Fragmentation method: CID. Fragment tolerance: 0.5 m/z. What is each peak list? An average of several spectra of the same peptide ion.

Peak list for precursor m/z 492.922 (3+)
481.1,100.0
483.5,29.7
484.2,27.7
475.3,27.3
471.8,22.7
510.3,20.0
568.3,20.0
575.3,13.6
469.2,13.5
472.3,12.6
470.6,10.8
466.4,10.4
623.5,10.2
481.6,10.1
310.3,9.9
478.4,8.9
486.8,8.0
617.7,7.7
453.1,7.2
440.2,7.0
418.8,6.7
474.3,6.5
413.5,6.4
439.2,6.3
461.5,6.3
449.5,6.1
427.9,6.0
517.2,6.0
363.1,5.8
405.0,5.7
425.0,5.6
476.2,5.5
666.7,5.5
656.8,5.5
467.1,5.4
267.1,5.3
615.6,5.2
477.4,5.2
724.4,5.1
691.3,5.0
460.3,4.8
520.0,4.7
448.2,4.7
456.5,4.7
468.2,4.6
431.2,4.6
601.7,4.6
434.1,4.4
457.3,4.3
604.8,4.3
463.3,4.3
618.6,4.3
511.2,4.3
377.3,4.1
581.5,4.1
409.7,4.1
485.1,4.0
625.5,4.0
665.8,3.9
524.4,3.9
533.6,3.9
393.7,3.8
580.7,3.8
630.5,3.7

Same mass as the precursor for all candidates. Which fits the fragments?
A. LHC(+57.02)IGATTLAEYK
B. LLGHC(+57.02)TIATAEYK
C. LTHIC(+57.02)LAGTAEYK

A
The number of matched b and y ions is 16 for A, 9 for B and 9 for C.

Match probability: 0.99
Ions assigned: 310.3 y2; 439.2 y3; 475.3 b9-H2O++; 484.2 b9++; 510.3 y4; 511.2 y4 M+1; 524.4 b4; 575.3 b11-H2O++; 581.5 b5; 623.5 y5; 724.4 y6